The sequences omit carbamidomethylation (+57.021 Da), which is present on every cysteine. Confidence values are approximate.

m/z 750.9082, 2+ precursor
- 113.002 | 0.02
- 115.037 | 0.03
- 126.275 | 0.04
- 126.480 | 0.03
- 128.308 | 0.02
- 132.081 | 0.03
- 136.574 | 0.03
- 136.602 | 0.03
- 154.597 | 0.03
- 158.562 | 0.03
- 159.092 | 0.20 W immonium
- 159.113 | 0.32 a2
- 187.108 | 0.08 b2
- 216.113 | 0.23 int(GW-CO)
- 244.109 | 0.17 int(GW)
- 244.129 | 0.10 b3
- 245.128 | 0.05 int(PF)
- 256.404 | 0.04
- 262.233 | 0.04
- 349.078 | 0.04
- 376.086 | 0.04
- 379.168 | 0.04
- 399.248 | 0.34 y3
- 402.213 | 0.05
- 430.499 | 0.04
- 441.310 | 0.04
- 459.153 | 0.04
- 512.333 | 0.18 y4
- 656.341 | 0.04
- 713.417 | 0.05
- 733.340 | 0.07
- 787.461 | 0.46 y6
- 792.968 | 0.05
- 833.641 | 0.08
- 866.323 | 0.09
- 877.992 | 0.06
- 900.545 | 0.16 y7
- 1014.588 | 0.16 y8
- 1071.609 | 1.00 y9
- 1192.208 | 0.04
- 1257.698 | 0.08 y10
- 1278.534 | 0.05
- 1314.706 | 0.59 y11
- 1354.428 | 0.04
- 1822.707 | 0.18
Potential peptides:
- SVGWGNIFQLPFK[Label:13C(6)15N(2)], 99%
Chemical formula: C67[13C]6H105N15[15N]2O17
Theoretical neutral mass: 1499.8016 Da
Error: +0.1 ppm
Explained intensity: 75%
Backbone bonds with an ion: 8 of 12
Protein match: Protein unc-93 homolog B1 (UNC93B1, Q9H1C4)
Precursor neutral mass: 1499.802 Da

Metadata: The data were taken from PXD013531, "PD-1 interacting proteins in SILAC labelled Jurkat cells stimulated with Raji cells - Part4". Species sampled: Homo sapiens. Experimental condition: strain: Jurkat T cells with heavy-labelled Raji B cells; material: PD-1-OST affinity-purified complexes from cell lysate; extract: Strep-Tactin affinity purification. Digest: trypsin. Instrument: Orbitrap Fusion Lumos. The software merged each recognised isotope cluster into one peak at charge 1.